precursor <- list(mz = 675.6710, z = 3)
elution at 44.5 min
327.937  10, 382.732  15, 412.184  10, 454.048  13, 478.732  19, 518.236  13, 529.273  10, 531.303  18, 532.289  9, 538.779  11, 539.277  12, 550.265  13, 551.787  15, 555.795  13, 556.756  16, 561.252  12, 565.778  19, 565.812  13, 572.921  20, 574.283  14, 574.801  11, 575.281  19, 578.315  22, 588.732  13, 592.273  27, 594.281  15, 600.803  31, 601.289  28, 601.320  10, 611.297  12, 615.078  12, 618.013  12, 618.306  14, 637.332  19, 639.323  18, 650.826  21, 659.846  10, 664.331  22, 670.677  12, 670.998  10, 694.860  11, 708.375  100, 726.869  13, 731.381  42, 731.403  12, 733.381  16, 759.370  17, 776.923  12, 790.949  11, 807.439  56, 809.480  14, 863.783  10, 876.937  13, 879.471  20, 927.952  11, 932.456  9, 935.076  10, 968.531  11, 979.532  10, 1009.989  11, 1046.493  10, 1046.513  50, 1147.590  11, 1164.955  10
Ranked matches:
1. RAVC(cam)MISNNTAVAEVFSR (probable, 90%)
Chemical formula: C84H141N27O27S2 | Monoisotopic mass: 2023.9932 Da | Precursor mass error: -1.0 ppm | Bonds covered: 8 of 17 | Observed mass: 2023.991 Da | Order taken from the database: R1-I6, S7-N8, V15-R18
Peak assignments: 538.78: y10-NH3++, 539.28: y10-NH3++ iso1, 574.28: b10++, 601.29: b11-NH3++, 637.33: y5, 639.32: y12-NH3++, 650.83: b12-NH3++, 694.86: b13++, 708.38: y6, 731.38: b6, 759.37: b14++, 807.44: y7, 932.46: b8, 979.53: y9, 1046.49: b9

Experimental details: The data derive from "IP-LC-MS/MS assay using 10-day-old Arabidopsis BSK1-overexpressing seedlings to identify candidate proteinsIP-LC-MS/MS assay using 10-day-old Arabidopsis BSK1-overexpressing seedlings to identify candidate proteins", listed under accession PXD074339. In terms of species, the sample is from Arabidopsis thaliana. Seedling proteins extracted in sucrose/Tris buffer, anti-GFP magnetic bead immunoprecipitation, DTT reduction, iodoacetamide alkylation, trypsin digestion; Easy-nLC 1200 coupled to timsTOF Pro LC-MS/MS. Proteins were proteolysed with trypsin. Mass spectrometer: timsTOF Pro. Fragmentation method: CID.